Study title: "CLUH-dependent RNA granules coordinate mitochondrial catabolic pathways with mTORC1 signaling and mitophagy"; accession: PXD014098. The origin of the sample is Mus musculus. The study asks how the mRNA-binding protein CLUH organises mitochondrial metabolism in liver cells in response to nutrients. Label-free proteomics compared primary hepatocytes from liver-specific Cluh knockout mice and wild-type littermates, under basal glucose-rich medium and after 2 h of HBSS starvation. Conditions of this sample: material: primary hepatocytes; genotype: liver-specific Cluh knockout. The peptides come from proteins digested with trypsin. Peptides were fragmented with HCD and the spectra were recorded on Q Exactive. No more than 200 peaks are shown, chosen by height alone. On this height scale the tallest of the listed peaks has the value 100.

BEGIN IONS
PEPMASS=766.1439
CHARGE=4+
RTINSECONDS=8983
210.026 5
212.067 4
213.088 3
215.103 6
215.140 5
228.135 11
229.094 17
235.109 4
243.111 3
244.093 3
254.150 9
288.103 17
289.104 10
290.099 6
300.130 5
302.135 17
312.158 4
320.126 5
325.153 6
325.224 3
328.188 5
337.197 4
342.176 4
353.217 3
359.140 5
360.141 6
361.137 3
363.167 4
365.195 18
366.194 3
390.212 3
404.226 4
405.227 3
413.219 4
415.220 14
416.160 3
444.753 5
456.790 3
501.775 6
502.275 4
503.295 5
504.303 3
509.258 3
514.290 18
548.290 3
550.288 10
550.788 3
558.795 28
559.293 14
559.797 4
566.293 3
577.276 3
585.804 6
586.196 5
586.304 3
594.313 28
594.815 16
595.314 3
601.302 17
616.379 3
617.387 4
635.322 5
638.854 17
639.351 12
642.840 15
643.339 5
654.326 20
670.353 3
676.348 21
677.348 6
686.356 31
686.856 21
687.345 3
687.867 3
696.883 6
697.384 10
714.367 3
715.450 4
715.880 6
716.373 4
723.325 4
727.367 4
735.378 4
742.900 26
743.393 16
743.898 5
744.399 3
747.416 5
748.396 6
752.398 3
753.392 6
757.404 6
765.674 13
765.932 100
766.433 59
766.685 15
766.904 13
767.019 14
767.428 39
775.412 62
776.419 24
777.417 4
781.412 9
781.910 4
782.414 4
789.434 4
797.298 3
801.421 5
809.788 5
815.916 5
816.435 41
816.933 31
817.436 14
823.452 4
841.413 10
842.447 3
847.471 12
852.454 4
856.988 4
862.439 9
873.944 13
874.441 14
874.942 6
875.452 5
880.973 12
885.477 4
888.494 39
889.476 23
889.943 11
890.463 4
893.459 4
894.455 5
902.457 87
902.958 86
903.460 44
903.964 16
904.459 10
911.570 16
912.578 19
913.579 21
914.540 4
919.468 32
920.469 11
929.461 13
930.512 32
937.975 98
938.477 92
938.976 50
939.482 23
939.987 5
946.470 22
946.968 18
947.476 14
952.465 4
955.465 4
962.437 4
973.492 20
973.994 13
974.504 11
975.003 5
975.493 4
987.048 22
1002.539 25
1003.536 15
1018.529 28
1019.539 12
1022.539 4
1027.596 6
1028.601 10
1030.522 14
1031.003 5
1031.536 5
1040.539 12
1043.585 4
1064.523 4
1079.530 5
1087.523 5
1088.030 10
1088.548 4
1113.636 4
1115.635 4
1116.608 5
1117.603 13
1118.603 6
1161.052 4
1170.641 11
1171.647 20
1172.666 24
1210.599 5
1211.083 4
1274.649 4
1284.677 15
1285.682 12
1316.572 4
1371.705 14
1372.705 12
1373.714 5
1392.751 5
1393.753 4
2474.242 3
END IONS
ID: VAGHPDVVINNAAGN[Deamidated]FISPSERLTPNGWK, almost certain
Modifications: deamidation on N15
Share of listed intensity explained: 52%
Cleavages seen: 17 of 28
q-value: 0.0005
Source protein: 2,4-dienoyl-CoA reductase [(3E)-enoyl-CoA-producing], mitochondrial (Decr1, Q9CQ62)
Location: 134-162
Observed mass: 3060.546 Da
Stretches of unproven order: V1-G3, P5-D6, S20-N26, G27-K29
Ion assignments:
  390.212 y3
  1284.677 y11
  642.840 y11^2
  1371.705 y12
  686.356 y12^2
  742.900 y13^2
  816.435 y14^2
  873.944 y15^2
  902.457 y16^2
  973.492 y18^2
  1030.522 y19^2
  687.345 y19^3
  1087.523 y20^2
  228.135 b3
  365.195 b4
  577.276 b6
  676.348 b7
  775.412 b8
  888.494 b9
  444.753 b9^2
  1002.539 b10
  501.775 b10^2
  558.795 b11^2
  594.313 b12^2
  937.975 b19^2
  893.459 y16-H2O^2
  757.404 b8-H2O
  550.288 b11-NH3^2
  585.804 b12-NH3^2
  929.461 b19-NH3^2
  337.197 a4
  747.416 a8
  213.088 internal PD
  215.103 internal DV
  215.140 internal LT
  229.094 internal NN
  244.093 internal AGN[Deamidated]
  300.130 internal NNA
  312.158 internal PDV
  320.126 internal GN[Deamidated]F
  342.176 internal INN
  413.219 internal INNA
  502.275 b10^2 iso1
  550.788 b11-NH3^2 iso1
  559.293 b11^2 iso1
  559.797 b11^2 iso2
  586.304 b12-NH3^2 iso1
  594.815 b12^2 iso1
  595.314 b12^2 iso2
  643.339 y11^2 iso1
  677.348 b7 iso1
  686.856 y12^2 iso1
  776.419 b8 iso1
  777.417 b8 iso2
  816.933 y14^2 iso1
  817.436 y14^2 iso2
  874.441 y15^2 iso1
  874.942 y15^2 iso2
  902.958 y16^2 iso1
  903.460 y16^2 iso2
  903.964 y16^2 iso3
  938.477 b19^2 iso1
  938.976 b19^2 iso2
  939.482 b19^2 iso3
  973.994 y18^2 iso1
  974.504 y18^2 iso2
  975.003 y18^2 iso3
  1003.536 b10 iso1
  1088.030 y20^2 iso1
  1285.682 y11 iso1
  1372.705 y12 iso1
  1373.714 y12 iso2